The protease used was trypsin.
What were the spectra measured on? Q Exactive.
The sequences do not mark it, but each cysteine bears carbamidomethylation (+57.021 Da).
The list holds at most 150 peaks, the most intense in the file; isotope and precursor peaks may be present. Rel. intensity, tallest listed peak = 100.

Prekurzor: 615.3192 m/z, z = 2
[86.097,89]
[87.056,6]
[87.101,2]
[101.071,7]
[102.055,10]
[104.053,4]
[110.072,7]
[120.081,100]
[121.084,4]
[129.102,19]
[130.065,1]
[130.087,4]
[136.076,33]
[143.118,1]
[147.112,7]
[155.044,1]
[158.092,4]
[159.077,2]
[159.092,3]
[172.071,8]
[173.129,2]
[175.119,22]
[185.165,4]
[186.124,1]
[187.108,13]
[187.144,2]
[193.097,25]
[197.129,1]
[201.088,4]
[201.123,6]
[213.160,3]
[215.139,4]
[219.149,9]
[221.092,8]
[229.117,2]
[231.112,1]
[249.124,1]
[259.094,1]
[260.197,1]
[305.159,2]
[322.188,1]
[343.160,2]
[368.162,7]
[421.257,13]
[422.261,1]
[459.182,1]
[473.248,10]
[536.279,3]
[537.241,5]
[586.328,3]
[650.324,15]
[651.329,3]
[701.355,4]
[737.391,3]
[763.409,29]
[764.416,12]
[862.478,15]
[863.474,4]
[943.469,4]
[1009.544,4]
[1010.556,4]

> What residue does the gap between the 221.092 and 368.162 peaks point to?
Between the peaks lies a gap of 147.070, matching phenylalanine (F), for which the residue mass is 147.068.

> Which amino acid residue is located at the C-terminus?
R = arginine.

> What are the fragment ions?
120.08 (imm F); 86.10 (imm L/I); 136.08 (imm Y); 763.41 (y6); 193.10 (a2); 175.12 (y1); 650.32 (y5); 862.48 (y7); 421.26 (y3); 764.42 (y6 13C); 221.09 (b2); 368.16 (b3); 87.06 (imm N); 1010.56 (y8 13C); 1009.54 (y8); 121.08 (imm F 13C); 863.47 (y7 13C); 185.17 (int(VL-28)); 158.09 (y1-17); 536.28 (y4); 213.16 (int(VL)); 651.33 (y5 13C); 343.16 (int(LND)); 87.10 (imm L/I 13C); 305.16 (y2-17); 322.19 (y2); 422.26 (y3 13C)

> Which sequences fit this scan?
GYFVLNDVFR (prob. 99%)

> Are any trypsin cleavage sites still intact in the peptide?
No missed cleavages.

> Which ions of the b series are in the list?
b2 and b3.

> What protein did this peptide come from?
Nuclear transport factor 2 (NTF2, Q9FME2), residues 121 to 130 (other genes whose proteins hold it: 2).

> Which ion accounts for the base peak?
The signal at m/z 120.081 is annotated imm F: the immonium ion of phenylalanine.